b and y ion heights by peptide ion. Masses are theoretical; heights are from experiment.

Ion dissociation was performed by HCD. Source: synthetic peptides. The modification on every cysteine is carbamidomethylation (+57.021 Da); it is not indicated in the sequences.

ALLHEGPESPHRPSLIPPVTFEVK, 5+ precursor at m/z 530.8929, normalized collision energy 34
147.113 16 y1
185.128 5 b2
246.181 25 y2
261.650 2 y4++
298.213 2 b3
312.174 5 y5++
375.224 9 y3
410.234 2 y7++
424.219 1 b8++
435.271 3 b4
458.761 16 y8++
474.581 1 b13+++
503.592 9 b14+++
522.292 23 y4
541.286 39 b15+++
564.314 9 b5
578.981 51 b16+++
611.332 5 b17+++
621.336 6 b6
623.340 66 y5
711.368 1 b13++
722.408 9 y6
754.884 13 b14++
802.425 14 b22+++
811.426 100 b15++
819.461 17 y7
847.431 4 b8
867.968 35 b16++
916.494 8 b17++
916.514 8 y8
934.463 3 b9

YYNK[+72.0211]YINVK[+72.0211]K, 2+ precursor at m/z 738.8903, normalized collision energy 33
147.113 24 y1
327.134 35 b2
347.229 100 y2
441.177 18 b3
446.297 28 y3
518.805 3 y7++
560.340 68 y4
575.827 3 y8++
641.293 22 b4
673.424 56 y5
804.356 3 b5
836.488 84 y6
1036.604 30 y7
1130.552 3 b8
1150.647 57 y8
1313.710 7 y9

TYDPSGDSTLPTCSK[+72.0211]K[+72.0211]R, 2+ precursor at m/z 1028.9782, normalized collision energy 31
175.119 100 y1
265.118 52 b2
375.235 23 y2
380.145 36 b3
477.198 20 b4
575.351 48 y3
662.383 29 y4
736.278 32 b7
924.358 26 b9
1037.442 71 b10
1493.726 7 y12

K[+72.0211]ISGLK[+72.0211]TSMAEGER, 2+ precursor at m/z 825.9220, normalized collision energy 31
175.119 14 y1
304.162 2 y2
314.207 31 b2
361.183 13 y3
401.239 23 b3
458.261 22 b4
480.274 1 b8++
490.226 7 y4
540.753 2 y9++
561.263 17 y5
571.345 10 b5
597.295 1 y10++
669.322 2 y12++
692.303 8 y6
771.461 4 b6
779.335 33 y7
872.509 1 b7
880.383 48 y8
959.541 1 b8
1080.499 45 y9
1090.581 1 b9
1161.618 2 b10
1193.583 10 y10
1250.604 24 y11
1337.637 100 y12
1450.721 8 y13

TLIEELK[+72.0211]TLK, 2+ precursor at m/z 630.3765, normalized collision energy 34
147.113 25 y1
215.139 100 b2
260.197 13 y2
361.245 16 y3
561.361 18 y4
674.445 19 y5
803.487 23 y6
932.530 60 y7
1045.614 77 y8

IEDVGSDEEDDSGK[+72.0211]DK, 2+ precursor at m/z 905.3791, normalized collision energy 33
147.113 17 y1
243.134 47 b2
262.140 14 y2
358.161 100 b3
462.256 14 y3
519.277 22 y4
606.309 41 y5
721.336 23 y6
836.363 22 y7
965.406 19 y8
1094.448 18 y9
1209.475 21 y10
1296.507 21 y11
1353.529 72 y12
1452.597 12 y13
1567.624 10 y14

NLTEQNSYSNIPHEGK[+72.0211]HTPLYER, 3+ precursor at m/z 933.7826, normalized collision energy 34
175.119 40 y1
228.134 61 b2
329.182 21 b3
677.362 60 y5
719.857 23 y11++
768.384 100 y12++
778.409 29 y6
915.468 23 y7
925.463 14 y15++
1006.995 18 y16++
1107.532 24 y18++
1171.562 13 y19++
1172.606 30 y9
1301.648 15 y10
1438.707 20 y11
1535.760 93 y12

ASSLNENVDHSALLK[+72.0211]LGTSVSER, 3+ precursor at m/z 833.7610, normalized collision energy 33
159.076 3 b2
175.119 15 y1
246.108 3 b3
304.162 2 y2
391.194 7 y3
473.235 1 b5
490.262 7 y4
524.785 1 y9++
534.241 1 b10++
577.294 11 y5
577.757 1 b11++
602.278 1 b6
613.276 2 b12++
669.818 3 b13++
678.342 14 y6
726.360 1 b14++
735.363 100 y7
785.433 1 y14++
826.418 2 b15++
848.447 63 y8
949.503 2 y17++
1005.511 3 b19++
1014.024 1 y18++
1048.563 30 y9
1067.475 4 b10
1071.045 7 y19++
1098.561 1 b21++
1127.587 2 y20++
1154.507 5 b11
1161.647 13 y10
1171.103 3 y21++
1225.544 9 b12
1274.731 4 y11
1338.628 16 b13
1345.769 3 y12
1432.801 5 y13
1451.713 17 b14
1651.829 2 b15
1684.886 1 y15

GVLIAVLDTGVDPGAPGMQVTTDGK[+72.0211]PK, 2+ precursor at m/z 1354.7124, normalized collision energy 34
147.113 16 y1
244.166 53 y2
270.181 48 b3
383.265 24 b4
454.302 59 b5
501.303 18 y4
553.371 38 b6
666.455 20 b7
717.378 16 y6
818.425 29 y7
1330.667 100 y12
1555.778 36 y15

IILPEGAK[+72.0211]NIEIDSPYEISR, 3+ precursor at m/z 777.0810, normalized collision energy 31
175.119 10 y1
227.175 100 b2
262.151 16 y2
334.174 2 y5++
340.259 22 b3
375.235 13 y3
382.701 13 y6++
426.217 11 y7++
437.312 1 b4
447.768 3 b8++
504.278 9 y4
504.790 5 b9++
540.272 2 y9++
561.332 3 b10++
566.355 1 b5
604.793 1 y10++
623.376 1 b6
667.341 13 y5
682.395 5 b12++
694.413 6 b7
764.394 47 y6
818.415 1 y13++
851.426 51 y7
882.444 1 y15++
894.529 14 b8
913.483 1 b16++
946.965 1 y16++
966.453 54 y8
995.492 11 y17++
1008.572 13 b9
1052.034 2 y18++
1079.537 38 y9
1108.576 1 y19++
1121.656 6 b10
1208.579 30 y10
1250.699 5 b11
1321.663 3 y11
1363.783 1 b12
1435.706 5 y12
1565.842 1 b14
1635.822 1 y13
1763.881 1 y15
1892.924 1 y16